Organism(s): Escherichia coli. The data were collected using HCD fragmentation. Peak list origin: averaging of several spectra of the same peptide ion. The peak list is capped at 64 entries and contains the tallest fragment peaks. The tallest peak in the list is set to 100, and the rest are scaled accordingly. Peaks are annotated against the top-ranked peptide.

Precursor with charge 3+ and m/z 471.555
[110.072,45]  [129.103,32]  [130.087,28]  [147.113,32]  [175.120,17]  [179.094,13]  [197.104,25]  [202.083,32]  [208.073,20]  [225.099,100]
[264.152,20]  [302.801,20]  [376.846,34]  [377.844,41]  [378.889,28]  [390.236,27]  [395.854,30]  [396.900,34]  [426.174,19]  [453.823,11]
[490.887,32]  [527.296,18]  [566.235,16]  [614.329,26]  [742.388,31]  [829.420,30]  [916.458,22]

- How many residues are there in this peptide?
  15 residues.

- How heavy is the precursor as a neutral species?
  1411.643 Da, found by subtracting 1.00728 from the m/z and multiplying the difference by 3.

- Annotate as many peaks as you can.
  147.113 = y1 +K; 390.236 = y4 +GSV; 527.296 = y5 +H; 264.152 = y5++; 614.329 = y6 +S; 742.388 = y8 +GA; 829.420 = y9 +S; 916.458 = y10 +S; 225.099 = b2 +SH; 426.174 = b4 +SN; 129.103 = y1-H2O; 130.087 = y1-NH3; 566.235 = b6-H2O; 197.104 = a2; 202.083 = SN internal; 110.072 = immonium H

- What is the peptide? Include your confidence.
  SHSNASSGASHGSVK, probability 0.99

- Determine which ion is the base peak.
  The peak at m/z 225.099 comes from b2, that is, the first 2 residues (SH), charge 1+.

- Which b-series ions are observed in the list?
  b2 and b4.